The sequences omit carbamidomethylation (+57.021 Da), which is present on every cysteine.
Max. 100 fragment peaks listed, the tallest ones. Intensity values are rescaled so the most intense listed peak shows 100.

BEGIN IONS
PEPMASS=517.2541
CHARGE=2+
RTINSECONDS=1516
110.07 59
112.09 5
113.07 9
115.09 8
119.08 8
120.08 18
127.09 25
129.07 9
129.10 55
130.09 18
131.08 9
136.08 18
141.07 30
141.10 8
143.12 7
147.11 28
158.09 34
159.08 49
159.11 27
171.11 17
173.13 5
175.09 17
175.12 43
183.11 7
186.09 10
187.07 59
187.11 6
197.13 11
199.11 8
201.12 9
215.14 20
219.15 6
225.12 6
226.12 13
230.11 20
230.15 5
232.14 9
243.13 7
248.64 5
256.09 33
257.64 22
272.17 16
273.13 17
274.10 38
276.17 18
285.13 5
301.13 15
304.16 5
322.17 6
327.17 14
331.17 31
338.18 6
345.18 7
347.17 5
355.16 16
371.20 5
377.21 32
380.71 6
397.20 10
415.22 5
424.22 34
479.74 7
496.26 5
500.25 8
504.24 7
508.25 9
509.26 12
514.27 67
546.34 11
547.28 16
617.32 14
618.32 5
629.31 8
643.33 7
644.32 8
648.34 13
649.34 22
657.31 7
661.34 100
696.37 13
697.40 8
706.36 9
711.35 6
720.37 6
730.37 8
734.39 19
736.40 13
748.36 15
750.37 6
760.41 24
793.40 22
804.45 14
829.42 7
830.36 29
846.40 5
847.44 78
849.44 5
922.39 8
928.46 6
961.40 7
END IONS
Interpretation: GESVFHTTR
Conf.: confident, 99%
Mods: none; Molecular formula: C44H68N14O15; Theoretical neutral mass: 1032.4989 Da; Error: -5.0 ppm; Bond coverage: 7 of 8; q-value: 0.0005; Termini: one end was not made by the enzyme; Order taken from the database: G1-E2
Peak labels: {"110.07": "immonium H", "112.09": "immonium R-NH3", "120.08": "immonium F", "158.09": "y1-NH3", "159.08": "a2", "159.11": "int SV-CO", "175.12": "y1", "187.07": "b2", "187.11": "int SV", "248.64": "y4-H2O++", "256.09": "b3-H2O", "257.64": "y4++", "274.10": "b3", "276.17": "y2", "285.13": "int FH", "322.17": "y5-H2O++", "331.17": "y5++", "355.16": "b4-H2O", "377.21": "y3", "380.71": "y6++", "415.22": "y7-H2O++", "424.22": "y7++", "479.74": "y8-H2O++", "496.26": "y4-H2O", "508.25": "precursor-H2O++", "514.27": "y4", "643.33": "y5-H2O", "644.32": "y5-NH3", "661.34": "y5", "760.41": "y6", "847.44": "y7"}

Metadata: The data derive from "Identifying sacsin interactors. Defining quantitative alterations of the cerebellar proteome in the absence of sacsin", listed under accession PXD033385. The study's record names Homo sapiens and Mus musculus. Experimental condition: strain: C57BL/6; material: cerebellum; genotype: Sacs knockout; extract: whole tissue lysate (8 M urea); method: Orbitrap Exploris 480. Peptides were generated by digestion with trypsin. Precursors were fragmented using HCD.